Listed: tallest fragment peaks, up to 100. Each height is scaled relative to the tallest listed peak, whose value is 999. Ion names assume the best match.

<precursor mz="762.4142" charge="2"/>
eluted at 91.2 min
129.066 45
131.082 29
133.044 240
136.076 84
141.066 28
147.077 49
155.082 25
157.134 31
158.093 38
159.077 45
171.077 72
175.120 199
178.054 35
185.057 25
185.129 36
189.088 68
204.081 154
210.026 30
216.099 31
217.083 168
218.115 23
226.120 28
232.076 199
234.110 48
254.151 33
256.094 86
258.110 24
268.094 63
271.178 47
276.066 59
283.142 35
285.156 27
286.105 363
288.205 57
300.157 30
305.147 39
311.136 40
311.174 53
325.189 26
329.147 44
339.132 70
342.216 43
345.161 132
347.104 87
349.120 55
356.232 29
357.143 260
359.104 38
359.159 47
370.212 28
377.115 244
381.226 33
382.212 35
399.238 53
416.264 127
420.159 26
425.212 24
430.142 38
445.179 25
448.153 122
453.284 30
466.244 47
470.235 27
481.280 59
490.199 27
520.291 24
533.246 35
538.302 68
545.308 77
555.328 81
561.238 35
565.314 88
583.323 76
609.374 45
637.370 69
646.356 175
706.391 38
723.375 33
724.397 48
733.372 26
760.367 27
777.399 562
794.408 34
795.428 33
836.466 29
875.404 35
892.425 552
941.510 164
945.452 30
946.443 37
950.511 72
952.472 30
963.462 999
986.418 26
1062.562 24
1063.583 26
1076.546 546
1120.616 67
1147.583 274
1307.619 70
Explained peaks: b2 = 129.07 | y2 = 147.08 | y3 = 218.12 | y4 = 305.15 | a5 = 342.22 | b5 = 370.21 | b7-H2O = 466.24 | a8 = 555.33 | b8-H2O = 565.31 | b8 = 583.32 | b11 = 836.47 | y12 = 941.51 | b13 = 950.51 | b15 = 1120.62
Best hit: AGAGLGGVPGVGGLGVSAGA
Confidence: 90%
Modifications: none | Molecular formula: C65H110N20O22 | Precursor error: +2.3 ppm | Matched intensity: 9% | Bonds covered: 9 of 19 | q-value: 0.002 | Protein match: Elastin (ELN, P15502) | Taxon: Homo sapiens | Cleavage: one end was not made by the enzyme

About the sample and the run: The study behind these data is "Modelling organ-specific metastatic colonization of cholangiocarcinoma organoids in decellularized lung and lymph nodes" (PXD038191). Sample source (organism): Homo sapiens. Conditions of this sample: material: decellularized lung tissue. Digestion of the proteins employed trypsin. The peptide ions were fragmented by HCD; the mass spectrometer was Orbitrap Fusion Lumos.